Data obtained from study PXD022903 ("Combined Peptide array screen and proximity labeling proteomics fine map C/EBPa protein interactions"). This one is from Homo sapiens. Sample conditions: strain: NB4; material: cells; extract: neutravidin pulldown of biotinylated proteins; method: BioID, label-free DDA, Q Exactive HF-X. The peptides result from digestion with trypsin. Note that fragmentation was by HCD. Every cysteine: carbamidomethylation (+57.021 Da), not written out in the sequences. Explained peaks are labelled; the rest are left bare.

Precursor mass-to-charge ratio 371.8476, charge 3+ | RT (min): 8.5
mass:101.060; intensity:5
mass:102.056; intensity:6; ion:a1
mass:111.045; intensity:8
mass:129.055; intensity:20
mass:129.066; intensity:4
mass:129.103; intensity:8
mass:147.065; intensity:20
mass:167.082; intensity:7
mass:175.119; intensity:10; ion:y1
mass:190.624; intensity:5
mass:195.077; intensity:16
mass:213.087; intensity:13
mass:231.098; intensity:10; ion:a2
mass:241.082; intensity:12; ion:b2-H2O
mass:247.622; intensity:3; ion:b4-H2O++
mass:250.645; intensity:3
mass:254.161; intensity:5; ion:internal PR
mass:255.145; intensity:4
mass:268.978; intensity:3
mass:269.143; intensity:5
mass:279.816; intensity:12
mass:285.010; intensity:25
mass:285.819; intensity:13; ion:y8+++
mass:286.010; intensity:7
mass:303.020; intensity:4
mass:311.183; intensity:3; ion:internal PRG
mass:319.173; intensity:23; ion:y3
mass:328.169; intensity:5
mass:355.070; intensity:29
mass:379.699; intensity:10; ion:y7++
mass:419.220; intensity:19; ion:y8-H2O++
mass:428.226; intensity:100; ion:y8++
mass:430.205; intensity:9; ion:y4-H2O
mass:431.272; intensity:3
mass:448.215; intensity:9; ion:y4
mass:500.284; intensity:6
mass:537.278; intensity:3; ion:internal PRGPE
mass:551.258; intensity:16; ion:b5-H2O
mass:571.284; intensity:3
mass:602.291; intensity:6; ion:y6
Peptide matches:
- EEPRGPEGSR	99%
Mods: none; Molecular formula: C44H72N16O18; Intensity explained: 55%; Source protein: CCAAT/enhancer-binding protein epsilon (CEBPE, Q15744); Protein positions: 122-131; Organism: Homo sapiens; Neutral mass: 1112.521 Da; Residues the ladder does not order: G5-P6, G8-S9